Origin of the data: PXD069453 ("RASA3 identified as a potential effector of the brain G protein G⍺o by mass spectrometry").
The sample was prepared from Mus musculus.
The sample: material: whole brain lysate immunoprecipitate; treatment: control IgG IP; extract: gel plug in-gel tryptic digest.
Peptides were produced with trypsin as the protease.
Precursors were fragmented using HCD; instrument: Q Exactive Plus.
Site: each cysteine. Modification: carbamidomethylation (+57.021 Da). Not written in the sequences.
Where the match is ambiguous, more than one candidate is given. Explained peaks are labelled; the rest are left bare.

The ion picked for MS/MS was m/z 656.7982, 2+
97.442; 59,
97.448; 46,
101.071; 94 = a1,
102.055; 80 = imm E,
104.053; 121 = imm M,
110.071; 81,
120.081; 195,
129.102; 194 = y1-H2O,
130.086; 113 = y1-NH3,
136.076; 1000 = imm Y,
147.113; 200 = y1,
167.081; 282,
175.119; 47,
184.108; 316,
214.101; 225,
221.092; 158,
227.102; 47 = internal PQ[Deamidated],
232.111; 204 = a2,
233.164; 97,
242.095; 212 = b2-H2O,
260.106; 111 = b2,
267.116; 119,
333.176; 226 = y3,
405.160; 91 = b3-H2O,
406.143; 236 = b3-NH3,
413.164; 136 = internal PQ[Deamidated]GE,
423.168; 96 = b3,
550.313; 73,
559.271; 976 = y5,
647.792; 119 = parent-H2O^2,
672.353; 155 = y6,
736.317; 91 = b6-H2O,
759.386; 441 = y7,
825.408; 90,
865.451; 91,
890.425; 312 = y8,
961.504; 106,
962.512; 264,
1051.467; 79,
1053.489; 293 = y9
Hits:
1. QMYMSLPQ[Deamidated]GEK, 98%
PTMs: deamidation on Q8; Monoisotopic mass: 1311.5839 Da; Share of listed intensity explained: 70%; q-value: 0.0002